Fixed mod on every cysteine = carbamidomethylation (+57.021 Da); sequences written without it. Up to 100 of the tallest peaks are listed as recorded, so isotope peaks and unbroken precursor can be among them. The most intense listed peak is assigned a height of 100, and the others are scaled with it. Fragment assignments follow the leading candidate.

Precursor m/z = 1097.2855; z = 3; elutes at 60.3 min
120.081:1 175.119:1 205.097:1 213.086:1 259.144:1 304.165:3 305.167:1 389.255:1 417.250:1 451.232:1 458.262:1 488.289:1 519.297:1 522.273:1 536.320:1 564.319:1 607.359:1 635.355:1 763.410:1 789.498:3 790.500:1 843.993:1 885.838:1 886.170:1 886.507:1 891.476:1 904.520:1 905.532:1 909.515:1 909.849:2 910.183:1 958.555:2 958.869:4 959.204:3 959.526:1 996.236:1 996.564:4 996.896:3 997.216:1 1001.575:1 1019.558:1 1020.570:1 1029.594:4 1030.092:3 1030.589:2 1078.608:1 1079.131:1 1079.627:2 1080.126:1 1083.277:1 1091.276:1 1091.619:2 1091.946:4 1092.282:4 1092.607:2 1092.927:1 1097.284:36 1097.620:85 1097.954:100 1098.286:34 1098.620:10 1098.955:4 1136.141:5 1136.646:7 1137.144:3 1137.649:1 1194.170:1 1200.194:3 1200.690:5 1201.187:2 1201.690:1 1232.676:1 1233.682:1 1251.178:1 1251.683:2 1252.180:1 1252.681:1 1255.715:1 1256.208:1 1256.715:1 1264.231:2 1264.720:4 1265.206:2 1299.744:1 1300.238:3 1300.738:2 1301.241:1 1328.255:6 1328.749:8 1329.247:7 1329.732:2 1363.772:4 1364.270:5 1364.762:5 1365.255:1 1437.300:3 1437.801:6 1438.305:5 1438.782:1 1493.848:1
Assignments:
y1 175.119
y7 789.498
y8 904.520
y15^2+ 843.993
y20^2+ 1029.594
y21^2+ 1079.131
y23^2+ 1200.194
y24^2+ 1264.231
y25^2+ 1299.744
y26^2+ 1328.255
y27^2+ 1363.772
y28^2+ 1437.300
y29^2+ 1493.848
y29^3+ 996.236
b2 205.097
b3 304.165
b4 417.250
b5 564.319
b6 635.355
b8 763.410
b9 891.476
b10 1019.558
b12 1232.676
b23^2+ 1136.141
b25^2+ 1251.178
y24-NH3^2+ 1255.715
b10-H2O 1001.575
a4 389.255
a5 536.320
a6 607.359
precursor-H2O^3+ 1091.276
precursor-NH3^3+ 1091.619
precursor^3+ 1097.284
imm(F) 120.081
b3 M+1 305.167
y7 M+1 790.500
y8 M+1 905.532
b10 M+1 1020.570
y20^2+ M+1 1030.092
y20^2+ M+2 1030.589
y21^2+ M+1 1079.627
y21^2+ M+2 1080.126
precursor-NH3^3+ M+1 1091.946
precursor-NH3^3+ M+2 1092.282
precursor^3+ M+1 1097.620
precursor^3+ M+2 1097.954
precursor^3+ M+3 1098.286
b23^2+ M+1 1136.646
b23^2+ M+2 1137.144
b23^2+ M+3 1137.649
y23^2+ M+1 1200.690
y23^2+ M+2 1201.187
y23^2+ M+3 1201.690
b12 M+1 1233.682
b25^2+ M+1 1251.683
b25^2+ M+2 1252.180
b25^2+ M+3 1252.681
y24-NH3^2+ M+1 1256.208
y24-NH3^2+ M+2 1256.715
y25^2+ M+1 1300.238
y25^2+ M+2 1300.738
y25^2+ M+3 1301.241
y26^2+ M+1 1328.749
y26^2+ M+2 1329.247
y27^2+ M+1 1364.270
y27^2+ M+2 1364.762
y27^2+ M+3 1365.255
y28^2+ M+1 1437.801
y28^2+ M+2 1438.305
ID: FGVIFAGAQKNVGSAGVTVVIVRDDLLGFALR (firm, 99%)
Modified residues: none
Molecular formula: C151H245N41O41
Calculated mass: 3288.8347 Da
Precursor mass error: +0.0 ppm
Matched intensity: 87%
Bond coverage: 16 of 31
Measured neutral mass: 3288.835 Da

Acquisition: Organism: Homo sapiens. Protease used: trypsin. Fragmentation was carried out by HCD.